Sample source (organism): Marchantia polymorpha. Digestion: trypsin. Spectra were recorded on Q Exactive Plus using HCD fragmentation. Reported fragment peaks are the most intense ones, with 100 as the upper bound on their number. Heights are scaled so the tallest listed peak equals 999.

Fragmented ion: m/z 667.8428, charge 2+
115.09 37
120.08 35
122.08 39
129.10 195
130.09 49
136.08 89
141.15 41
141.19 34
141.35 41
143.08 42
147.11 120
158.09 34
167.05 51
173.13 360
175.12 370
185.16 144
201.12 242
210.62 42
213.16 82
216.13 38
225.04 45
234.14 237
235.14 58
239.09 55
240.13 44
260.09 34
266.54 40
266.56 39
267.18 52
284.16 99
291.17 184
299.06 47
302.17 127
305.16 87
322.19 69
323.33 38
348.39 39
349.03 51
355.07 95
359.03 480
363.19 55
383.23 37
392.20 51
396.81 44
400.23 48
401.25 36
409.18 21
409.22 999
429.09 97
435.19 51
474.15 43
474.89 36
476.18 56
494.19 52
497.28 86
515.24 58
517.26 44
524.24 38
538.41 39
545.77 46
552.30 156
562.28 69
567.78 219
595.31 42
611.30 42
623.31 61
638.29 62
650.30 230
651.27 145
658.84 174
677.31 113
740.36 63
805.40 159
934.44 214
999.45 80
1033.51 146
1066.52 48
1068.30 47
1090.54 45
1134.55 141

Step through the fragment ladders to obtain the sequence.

Precursor: m/z 667.8428; charge: 2+; neutral mass: 1333.671 Da.

Stepping through the y ions from the C-terminus, beginning from water plus a proton (19.018):
y1 147.11: +128.09 = K
y2 234.14: +87.03 = S
y3 291.17: +57.03 = G
y 562.28: +271.11 = tentatively D + R, order unknown
y 677.31: +115.03 = D
y 805.40: +128.09 = K
y 934.44: +129.04 = E
y 1033.51: +99.07 = V
y 1134.55: +101.04 = T
Mass difference, last y ion to MH+: 200.13 = tentatively L/I + S, or T + V, order unknown

b ions in order from the N-terminus, measured from a proton (1.007):
b2 201.12: +200.11 = tentatively L/I + S, or T + V, order unknown
b3 302.17: +101.05 = T

These singly charged ions give only part of the sequence: [200.11]TVEKD[271.11]GSK.

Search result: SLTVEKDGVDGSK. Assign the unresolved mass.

Gap 200.11 -> SL (200.116)
Gap 271.11 -> GVD (271.117)
The whole peptide comes to 1333.673 Da, against 1333.671 measured.

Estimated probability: 99%
Fragment annotation: 147.11 [y1]; 234.14 [y2]; 291.17 [y3]; 562.28 [y6]; 677.31 [y7]; 805.40 [y8]; 934.44 [y9]; 1033.51 [y10]; 517.26 [y10++]; 1134.55 [y11]; 567.78 [y11++]; 201.12 [b2]; 302.17 [b3]; 129.10 [y1-H2O]; 130.09 [y1-NH3]; 216.13 [y2-H2O]; 284.16 [b3-H2O]; 383.23 [b4-H2O]; 173.13 [a2]; 658.84 [parent-H2O++]; 260.09 [int(DGS)]